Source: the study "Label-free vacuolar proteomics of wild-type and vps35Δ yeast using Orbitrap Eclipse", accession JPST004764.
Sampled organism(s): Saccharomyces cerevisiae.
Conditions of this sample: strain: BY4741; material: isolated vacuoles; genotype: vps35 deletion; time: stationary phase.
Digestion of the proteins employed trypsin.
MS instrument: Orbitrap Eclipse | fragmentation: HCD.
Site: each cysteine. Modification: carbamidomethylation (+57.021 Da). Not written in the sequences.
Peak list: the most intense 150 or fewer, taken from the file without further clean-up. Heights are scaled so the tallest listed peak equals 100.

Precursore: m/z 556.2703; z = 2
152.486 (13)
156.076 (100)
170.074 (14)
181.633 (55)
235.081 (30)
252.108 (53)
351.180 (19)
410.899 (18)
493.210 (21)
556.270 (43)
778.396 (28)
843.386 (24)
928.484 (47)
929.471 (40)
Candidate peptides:
1. NHVDVMFIH 99%
Modifications: none
Formula: C50H74N14O13S
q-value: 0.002
Measured neutral mass: 1110.526 Da
Order taken from the database: N1-H2, D4-F7
Assignments: 156.076 = y1+ | 235.081 = b2-NH3+ | 252.108 = b2+ | 351.180 = b3+ | 493.210 = int. DVMF | 556.270 = parent++ | 843.386 = b7+